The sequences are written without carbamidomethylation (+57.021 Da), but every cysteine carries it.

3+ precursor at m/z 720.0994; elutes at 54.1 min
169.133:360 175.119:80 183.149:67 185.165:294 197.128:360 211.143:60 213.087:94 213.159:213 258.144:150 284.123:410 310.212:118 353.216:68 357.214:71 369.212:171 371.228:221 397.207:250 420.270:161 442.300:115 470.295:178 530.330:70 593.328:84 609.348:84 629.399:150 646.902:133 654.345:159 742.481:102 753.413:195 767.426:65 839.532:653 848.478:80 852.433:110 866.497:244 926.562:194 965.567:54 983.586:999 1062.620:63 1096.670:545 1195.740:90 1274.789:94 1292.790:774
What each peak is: 175.119 -> y1 | 530.330 -> y4 | 629.399 -> y5 | 742.481 -> y6 | 839.532 -> y7 | 420.270 -> y7++ | 926.562 -> y8 | 983.586 -> y9 | 1096.670 -> y10 | 1195.740 -> y11 | 1292.790 -> y12 | 646.902 -> y12++ | 213.159 -> b2 | 371.228 -> b4 | 470.295 -> b5 | 753.413 -> b8 | 866.497 -> b9 | 1062.620 -> b11 | 965.567 -> y9-H2O | 1274.789 -> y12-H2O | 353.216 -> b4-H2O | 185.165 -> a2 | 442.300 -> a5 | 169.133 -> internal VP-CO | 183.149 -> internal IP-CO | 197.128 -> internal VP | 211.143 -> internal IP | 213.087 -> internal PD | 258.144 -> internal VTG | 284.123 -> internal PDA | 310.212 -> internal IPV | 357.214 -> internal VTGV | 397.207 -> internal PDAI | 593.328 -> internal PDAIPV
Best candidate: IVTGVPDAIPVIGSPLVELLR
ID confidence: 99%
Mods: none
Precursor error: -0.4 ppm
Cleavages seen: 14 of 20

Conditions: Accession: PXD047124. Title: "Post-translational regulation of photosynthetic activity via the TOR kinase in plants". Sample from Nicotiana benthamiana. Conditions of this sample: material: leaf; treatment: biotin labelling; time: 2 h; extract: streptavidin enrichment of biotinylated proteins. Digestion protease: trypsin. Spectra were recorded on Q Exactive using HCD fragmentation.